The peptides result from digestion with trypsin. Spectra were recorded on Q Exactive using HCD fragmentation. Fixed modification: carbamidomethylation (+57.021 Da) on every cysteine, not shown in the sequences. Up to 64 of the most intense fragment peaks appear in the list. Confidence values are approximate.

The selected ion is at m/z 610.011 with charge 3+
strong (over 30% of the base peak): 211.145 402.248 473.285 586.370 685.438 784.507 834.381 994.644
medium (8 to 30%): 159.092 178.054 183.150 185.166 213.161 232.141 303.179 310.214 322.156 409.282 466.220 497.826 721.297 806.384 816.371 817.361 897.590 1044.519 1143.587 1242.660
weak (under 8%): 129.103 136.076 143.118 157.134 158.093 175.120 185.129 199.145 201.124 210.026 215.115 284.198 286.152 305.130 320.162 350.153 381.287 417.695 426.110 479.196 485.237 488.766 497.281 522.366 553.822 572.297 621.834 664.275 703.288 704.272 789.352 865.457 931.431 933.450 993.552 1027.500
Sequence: WYEGQGIPLVVIAVAGR, 99%
PTMs: none; Elemental formula: C86H134N22O22; Calculated monoisotopic mass: 1827.0043 Da; Explained intensity: 87%; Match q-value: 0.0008; Neutral mass: 1827.011 Da; Order not fixed by the main ion series: W1-Y2, G4-Q5
Annotation: y1 175.120 | y2 232.141 | y3 303.179 | y4 402.248 | y5 473.285 | y6 586.370 | y7 685.438 | y8 784.507 | y9 897.590 | y10 994.644 | y10++ 497.826 | b2 350.153 | b3 479.196 | b5 664.275 | b6 721.297 | b7 834.381 | b8 931.431 | b9 1044.519 | b10 1143.587 | b11 1242.660 | y1-NH3 158.093 | y2-NH3 215.115 | y3-NH3 286.152 | b6-H2O 703.288 | b6-NH3 704.272 | b7-H2O 816.371 | b7-NH3 817.361 | b9-NH3 1027.500 | a2 322.156 | a7 806.384 | internal IA-CO 157.134 | internal IP-CO 183.150 | internal IA 185.129 | internal LV-CO 185.166 | internal VV 199.145 | internal IP 211.145 | internal LV 213.161 | internal VIA 284.198 | internal PLV 310.214 | internal PLVV 409.282 | internal PLVVI 522.366 | Imm-Y 136.076 | Imm-W 159.092